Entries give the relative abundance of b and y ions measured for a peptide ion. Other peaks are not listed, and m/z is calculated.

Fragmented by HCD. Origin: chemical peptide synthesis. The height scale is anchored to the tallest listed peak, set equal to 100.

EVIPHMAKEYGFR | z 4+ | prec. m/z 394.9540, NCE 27
175.119 5 y(1)
271.640 1 y(4)^2
322.187 3 y(2)
379.209 18 y(3)
380.187 39 y(9)^3
400.202 5 b(10)^3
400.208 5 y(6)^2
412.538 100 y(10)^3
435.727 4 y(7)^2
450.233 12 y(11)^3
501.247 21 y(8)^2
542.272 11 y(4)
569.777 31 y(9)^2
618.303 23 y(10)^2
671.315 12 y(5)
799.410 1 y(6)
870.447 7 y(7)
1001.487 5 y(8)

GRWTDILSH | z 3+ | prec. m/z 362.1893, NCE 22
156.077 53 y(1)
178.600 4 y(3)^2
214.130 10 b(2)
235.142 12 y(4)^2
243.109 47 y(2)
251.132 2 b(4)^2
308.646 11 b(5)^2
343.179 3 y(6)^2
356.193 83 y(3)
365.188 5 b(6)^2
400.209 7 b(3)
469.277 22 y(4)
501.257 12 b(4)
584.304 14 y(5)
616.284 100 b(5)
729.368 10 b(6)

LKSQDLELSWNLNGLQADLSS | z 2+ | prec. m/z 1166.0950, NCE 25
193.082 7 y(2)
242.186 16 b(2)
306.166 6 y(3)
329.218 5 b(3)
457.277 6 b(4)
492.230 15 y(5)
572.304 10 b(5)
620.289 43 y(6)
685.388 26 b(6)
733.373 9 y(7)
790.394 18 y(8)
799.912 5 b(14)^2
814.430 49 b(7)
856.454 13 b(15)^2
904.437 27 y(9)
920.484 15 b(16)^2
927.515 83 b(8)
956.002 29 b(17)^2
1013.516 100 b(18)^2
1014.547 47 b(9)
1017.521 18 y(10)
1070.058 46 b(19)^2
1113.574 30 b(20)^2
1131.564 30 y(11)
1200.626 45 b(10)
1314.669 24 b(11)
1317.643 19 y(12)
1404.675 19 y(13)
1427.753 35 b(12)
1517.759 6 y(14)
1541.796 27 b(13)
1711.901 24 b(15)
1839.960 9 b(16)

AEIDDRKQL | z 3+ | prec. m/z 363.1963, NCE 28
132.102 69 y(1)
201.087 27 b(2)
272.682 6 y(4)^2
330.195 38 y(5)^2
387.709 49 y(6)^2
444.251 54 y(7)^2
508.772 16 y(8)^2
544.357 10 y(4)
659.383 32 y(5)
774.410 100 y(6)

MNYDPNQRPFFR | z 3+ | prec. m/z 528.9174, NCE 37
175.119 16 y(1)
246.091 5 b(2)
283.658 1 y(4)^2
322.187 1 y(2)
425.738 2 y(6)^2
469.256 2 y(3)
482.759 2 y(7)^2
531.286 100 y(8)^2
566.309 12 y(4)
588.799 3 y(9)^2
670.331 6 y(10)^2
727.352 10 y(11)^2
1061.564 1 y(8)

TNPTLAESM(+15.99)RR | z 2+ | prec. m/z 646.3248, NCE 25
175.119 34 y(1)
216.098 41 b(2)
331.220 6 y(2)
414.198 6 b(4)
527.282 5 b(5)
538.779 100 y(9)^2
565.287 46 y(4)
598.320 6 b(6)
694.330 6 y(5)
727.362 15 b(7)
765.367 14 y(6)
1076.552 9 y(9)
1117.531 20 b(10)

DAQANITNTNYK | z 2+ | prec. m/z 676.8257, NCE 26
147.113 9 y(1)
187.071 27 b(2)
315.130 48 b(3)
386.167 27 b(4)
424.219 13 y(3)
500.210 15 b(5)
525.267 7 y(4)
583.794 12 y(10)^2
613.294 17 b(6)
639.310 21 y(5)
740.357 100 y(6)
853.441 39 y(7)
967.484 71 y(8)
1038.521 71 y(9)
1166.580 6 y(10)

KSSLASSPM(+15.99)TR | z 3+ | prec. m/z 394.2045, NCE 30
175.119 44 y(1)
216.134 12 b(2)
260.631 92 y(4)^2
276.167 29 y(2)
303.166 10 b(3)
304.147 3 y(5)^2
416.250 53 b(4)
423.202 26 y(3)
487.287 19 b(5)
520.255 100 y(4)
574.320 12 b(6)
607.287 13 y(5)
661.352 4 b(7)
694.319 13 y(6)

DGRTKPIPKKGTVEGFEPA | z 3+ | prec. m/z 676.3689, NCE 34
187.108 100 y(2)
328.180 1 b(6)^2
329.157 3 b(3)
384.722 4 b(7)^2
430.204 1 b(4)
497.296 2 b(9)^2
558.299 11 b(5)
640.378 2 b(12)^2
689.912 3 b(13)^2
754.433 3 b(14)^2
768.436 21 b(7)
782.944 4 b(15)^2
856.478 13 b(16)^2
865.489 2 b(8)
920.999 24 b(17)^2
993.584 3 b(9)

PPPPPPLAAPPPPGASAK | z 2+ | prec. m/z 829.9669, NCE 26
147.113 6 y(1)
195.113 10 b(2)
305.182 3 y(3)
530.293 2 y(6)
587.335 4 y(13)^2
627.346 4 y(7)
635.861 29 y(14)^2
684.388 24 y(15)^2
724.399 9 y(8)
732.914 100 y(16)^2
781.440 21 y(17)^2
821.452 16 y(9)
838.482 6 b(9)
935.535 3 b(10)
1173.663 4 y(13)
1270.715 6 y(14)
1367.768 3 y(15)

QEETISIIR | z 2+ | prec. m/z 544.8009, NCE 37
175.119 36 y(1)
258.108 6 b(2)
288.203 15 y(2)
301.205 1 y(5)^2
387.151 2 b(3)
401.287 13 y(3)
488.319 100 y(4)
601.403 39 y(5)
702.451 38 y(6)
831.493 42 y(7)
914.483 1 b(8)
960.536 9 y(8)

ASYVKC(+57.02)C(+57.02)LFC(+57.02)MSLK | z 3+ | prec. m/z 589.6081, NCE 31
147.113 40 y(1)
159.076 44 b(2)
260.197 18 y(2)
322.140 14 b(3)
347.229 23 y(3)
393.188 5 y(6)^2
478.269 22 y(4)
549.303 4 b(5)
609.761 8 y(9)^2
638.300 72 y(5)
673.808 98 y(10)^2
709.334 10 b(6)
723.342 58 y(11)^2
785.368 100 y(6)
804.874 48 y(12)^2
848.390 33 y(13)^2
869.364 16 b(7)
898.453 16 y(7)
982.448 10 b(8)
1058.483 27 y(8)
1218.514 52 y(9)
1346.609 12 y(10)

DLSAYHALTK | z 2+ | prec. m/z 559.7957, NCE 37
147.113 100 y(1)
229.118 67 b(2)
248.160 14 y(2)
366.706 11 y(6)^2
432.282 22 y(4)
445.740 15 y(8)^2
569.341 27 y(5)
732.404 22 y(6)
803.441 18 y(7)
890.473 45 y(8)

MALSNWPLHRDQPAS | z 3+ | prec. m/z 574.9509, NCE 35
106.050 1 y(1)
177.087 3 y(2)
203.085 37 b(2)
274.140 21 y(3)
316.169 6 b(3)
402.198 1 y(4)
403.201 1 b(4)
405.696 2 y(7)^2
462.238 2 y(8)^2
510.765 17 y(9)^2
603.804 8 y(10)^2
603.814 8 b(10)^2
660.826 3 y(11)^2
661.327 3 b(11)^2
673.326 16 y(6)
704.342 9 y(12)^2
725.356 2 b(12)^2
760.884 5 y(13)^2
796.402 4 y(14)^2
810.385 24 y(7)
923.469 15 y(8)
1020.522 100 y(9)
1206.601 6 y(10)
1206.620 6 b(10)
1320.644 2 y(11)
1407.676 3 y(12)